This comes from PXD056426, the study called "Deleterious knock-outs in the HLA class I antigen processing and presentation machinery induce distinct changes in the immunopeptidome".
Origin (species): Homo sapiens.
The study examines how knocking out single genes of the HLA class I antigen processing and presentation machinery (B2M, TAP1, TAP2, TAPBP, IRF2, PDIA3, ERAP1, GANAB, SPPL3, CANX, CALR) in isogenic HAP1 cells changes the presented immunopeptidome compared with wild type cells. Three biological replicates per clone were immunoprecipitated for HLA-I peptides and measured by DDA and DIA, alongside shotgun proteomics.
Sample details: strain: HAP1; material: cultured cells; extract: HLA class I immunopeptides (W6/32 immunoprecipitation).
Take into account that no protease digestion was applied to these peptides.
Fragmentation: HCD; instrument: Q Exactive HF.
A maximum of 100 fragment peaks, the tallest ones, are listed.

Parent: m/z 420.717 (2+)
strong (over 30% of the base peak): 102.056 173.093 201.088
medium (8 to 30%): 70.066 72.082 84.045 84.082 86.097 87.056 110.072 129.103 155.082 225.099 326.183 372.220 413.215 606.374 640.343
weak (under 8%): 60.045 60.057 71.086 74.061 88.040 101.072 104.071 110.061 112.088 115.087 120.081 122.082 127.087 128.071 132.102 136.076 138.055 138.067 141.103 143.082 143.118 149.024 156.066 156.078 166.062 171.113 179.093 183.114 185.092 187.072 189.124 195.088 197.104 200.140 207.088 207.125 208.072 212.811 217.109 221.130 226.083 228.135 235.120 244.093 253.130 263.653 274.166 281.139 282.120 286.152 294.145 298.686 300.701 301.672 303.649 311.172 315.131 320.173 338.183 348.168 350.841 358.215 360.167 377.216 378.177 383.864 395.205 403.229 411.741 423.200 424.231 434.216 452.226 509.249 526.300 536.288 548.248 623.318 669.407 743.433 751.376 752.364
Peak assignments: 132.102 = y1, 189.124 = y2, 326.183 = y3, 413.215 = y4, 526.300 = y5, 263.653 = y5^2, 640.343 = y6, 201.088 = b2, 315.131 = b3, 171.113 = y2-H2O, 395.205 = y4-H2O, 623.318 = y6-NH3, 751.376 = y7-H2O, 752.364 = y7-NH3, 173.093 = a2, 195.088 = int HG, 197.104 = int SH-CO, 200.140 = int NI-CO, 207.088 = int SH-H2O, 225.099 = int SH, 226.083 = int EN-H2O, 228.135 = int NI, 244.093 = int EN, 282.120 = int SHG, 320.173 = int ISH-H2O, 338.183 = int ISH, 452.226 = int NISH, 60.045 = immonium S, 84.045 = immonium E-H2O, 86.097 = immonium L/I, 87.056 = immonium N, 102.056 = immonium E, 110.072 = immonium H
Hits:
- AENISHGL [99%]
Molecular formula: C35H57N11O13
Calculated mass: 839.4137 Da
Share of listed intensity explained: 61%
Cleavages seen: 6 of 7
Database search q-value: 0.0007
Organism: Homo sapiens
Stretches of unproven order: A1-E2